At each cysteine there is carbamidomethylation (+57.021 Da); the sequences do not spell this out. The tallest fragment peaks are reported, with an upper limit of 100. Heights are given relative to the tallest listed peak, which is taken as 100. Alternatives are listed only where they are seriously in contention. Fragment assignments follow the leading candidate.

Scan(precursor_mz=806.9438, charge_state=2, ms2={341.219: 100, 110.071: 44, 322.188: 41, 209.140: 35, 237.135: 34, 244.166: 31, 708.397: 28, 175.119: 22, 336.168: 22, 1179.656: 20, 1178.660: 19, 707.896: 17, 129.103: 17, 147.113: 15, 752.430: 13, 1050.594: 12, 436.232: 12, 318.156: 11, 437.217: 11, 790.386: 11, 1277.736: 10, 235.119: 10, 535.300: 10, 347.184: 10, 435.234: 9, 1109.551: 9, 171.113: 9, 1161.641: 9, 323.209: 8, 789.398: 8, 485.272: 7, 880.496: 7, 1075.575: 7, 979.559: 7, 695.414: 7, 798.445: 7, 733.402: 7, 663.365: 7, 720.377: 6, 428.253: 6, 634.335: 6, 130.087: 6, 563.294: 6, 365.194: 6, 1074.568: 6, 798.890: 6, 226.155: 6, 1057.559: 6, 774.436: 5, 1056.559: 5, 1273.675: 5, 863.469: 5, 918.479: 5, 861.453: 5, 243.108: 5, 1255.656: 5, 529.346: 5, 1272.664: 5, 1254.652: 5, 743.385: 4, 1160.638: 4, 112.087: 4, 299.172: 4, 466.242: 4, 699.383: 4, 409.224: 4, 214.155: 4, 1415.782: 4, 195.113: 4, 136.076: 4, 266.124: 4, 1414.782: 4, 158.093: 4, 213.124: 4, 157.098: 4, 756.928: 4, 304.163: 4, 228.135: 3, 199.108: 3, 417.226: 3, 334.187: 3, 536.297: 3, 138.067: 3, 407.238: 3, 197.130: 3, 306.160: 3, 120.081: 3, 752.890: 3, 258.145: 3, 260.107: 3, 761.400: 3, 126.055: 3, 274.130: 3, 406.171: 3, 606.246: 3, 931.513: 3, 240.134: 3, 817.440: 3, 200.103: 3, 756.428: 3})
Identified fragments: 341.219 -> y3, 110.071 -> immonium H, 209.140 -> int(HV-CO), 237.135 -> int(HV), 244.166 -> y2, 708.397 -> y14++ M+1, 336.168 -> b3, 1179.656 -> y12 M+1, 1178.660 -> y12, 707.896 -> y14++, 129.103 -> y1-H2O, 147.113 -> y1, 752.430 -> y8, 1050.594 -> y11, 436.232 -> int(HVQA), 318.156 -> b3-H2O, 1277.736 -> y13, 235.119 -> int(PH), 535.300 -> a5, 435.234 -> b4, 171.113 -> a2, 1161.641 -> y12-NH3, 323.209 -> y3-H2O, 485.272 -> y5, 880.496 -> y9, 979.559 -> y10, 695.414 -> y7, 733.402 -> b7, 428.253 -> y4, 634.335 -> b6, 130.087 -> y1-NH3, 563.294 -> b5, 365.194 -> int(HVQ), 226.155 -> y2-H2O, 1273.675 -> b13 M+1, 863.469 -> y9-NH3, 918.479 -> b9, 861.453 -> b8, 1255.656 -> b13-NH3, 1272.664 -> b13, 1254.652 -> b13-H2O, 1160.638 -> y12-H2O, 299.172 -> int(VQA), 699.383 -> y14-NH3++, 1415.782 -> y14 M+1, 195.113 -> int(PP), 1414.782 -> y14, 756.928 -> y15++ M+1, 228.135 -> int(VQ), 199.108 -> b2, 417.226 -> b4-H2O, 334.187 -> int(PHV), 407.238 -> a4, 258.145 -> int(LGS), 240.134 -> int(LGS-H2O), 200.103 -> int(QA), 756.428 -> y15++
Putative peptide: TPHVQAVQGPLGSPPK
How sure: secure, 99%
Mods: none
Molecular formula: C72H117N21O21
Share of listed intensity explained: 72%
Bond coverage: 14 of 15
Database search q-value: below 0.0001
Protein match: Plectin (PLEC, Q15149)
Position in protein: 113-128
Observed mass: 1611.873 Da
Order taken from the database: P10-L11

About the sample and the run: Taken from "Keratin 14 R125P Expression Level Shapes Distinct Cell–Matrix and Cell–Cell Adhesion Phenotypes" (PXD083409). Sample origin: Homo sapiens. Recorded for this sample: material: integrin adhesion complexes from keratinocytes; time: 72 h culture; extract: DTBP-crosslinked integrin adhesion complex isolation, in-gel trypsin digestion. The sample was digested using trypsin. Spectra from Q Exactive HF.